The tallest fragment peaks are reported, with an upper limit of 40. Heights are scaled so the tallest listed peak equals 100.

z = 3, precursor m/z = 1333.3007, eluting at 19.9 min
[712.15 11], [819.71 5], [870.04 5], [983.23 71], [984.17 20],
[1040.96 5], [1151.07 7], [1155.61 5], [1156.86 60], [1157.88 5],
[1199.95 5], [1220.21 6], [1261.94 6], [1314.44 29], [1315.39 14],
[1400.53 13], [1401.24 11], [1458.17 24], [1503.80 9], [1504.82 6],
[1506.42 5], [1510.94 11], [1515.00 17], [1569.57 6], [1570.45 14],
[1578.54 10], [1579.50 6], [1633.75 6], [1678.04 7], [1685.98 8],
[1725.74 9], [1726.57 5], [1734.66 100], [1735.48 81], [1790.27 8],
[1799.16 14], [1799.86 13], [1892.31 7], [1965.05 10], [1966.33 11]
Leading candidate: no peptide assigned
Precursor neutral mass: 3996.880 Da

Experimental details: Source species: Homo sapiens. Conditions of this sample: strain: HEK293T; material: cells, streptavidin pull-down of biotinylated proteins; genotype: BioID-CTNNB1 fusion, transient; treatment: biotin; dose: 50 µM biotin; time: 18 h biotin labelling; medium: DMEM with 10% fetal bovine serum. The digestion used trypsin. The instrument in this experiment was LTQ Orbitrap Velos; ions were fragmented by CID. MS2 resolution: low (0.5 m/z tolerance).